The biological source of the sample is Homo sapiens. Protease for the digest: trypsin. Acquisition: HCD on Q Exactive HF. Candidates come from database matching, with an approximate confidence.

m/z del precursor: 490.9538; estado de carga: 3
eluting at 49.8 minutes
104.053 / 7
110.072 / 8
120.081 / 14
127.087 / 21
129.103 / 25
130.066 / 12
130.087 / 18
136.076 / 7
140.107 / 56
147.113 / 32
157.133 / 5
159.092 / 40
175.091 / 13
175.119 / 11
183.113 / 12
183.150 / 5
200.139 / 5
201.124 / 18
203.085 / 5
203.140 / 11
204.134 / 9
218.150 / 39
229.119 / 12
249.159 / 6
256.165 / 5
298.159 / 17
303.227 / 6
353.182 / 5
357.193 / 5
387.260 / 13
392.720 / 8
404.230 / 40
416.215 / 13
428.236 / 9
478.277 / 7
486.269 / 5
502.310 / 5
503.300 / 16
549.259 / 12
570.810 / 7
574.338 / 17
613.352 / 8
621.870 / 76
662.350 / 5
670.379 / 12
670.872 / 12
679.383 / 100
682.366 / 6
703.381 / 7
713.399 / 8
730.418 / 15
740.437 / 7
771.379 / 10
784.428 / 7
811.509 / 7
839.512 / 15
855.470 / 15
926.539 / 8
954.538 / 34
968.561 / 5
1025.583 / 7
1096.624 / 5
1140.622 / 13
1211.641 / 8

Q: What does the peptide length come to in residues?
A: It contains 12 residues.

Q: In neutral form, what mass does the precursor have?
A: The m/z less the proton mass (1.00728), all multiplied by 3, is 1469.840 Da.

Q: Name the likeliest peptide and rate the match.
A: IDTRLNK(+56.03)AVWAK (0.90)

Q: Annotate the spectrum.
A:
147.113 y1
218.150 y2
404.230 y3
503.300 y4
574.338 y5
621.870 y10^2+
679.383 y11^2+
229.119 b2
486.269 b4
713.399 b6
968.561 b8
129.103 y1-H2O
130.087 y1-NH3
200.139 y2-H2O
855.470 y7-NH3
428.236 y7-NH3^2+
613.352 y10-NH3^2+
670.379 y11-H2O^2+
670.872 y11-NH3^2+
201.124 a2
256.165 K(+56.03)A internal
357.193 AVW internal
159.092 immonium W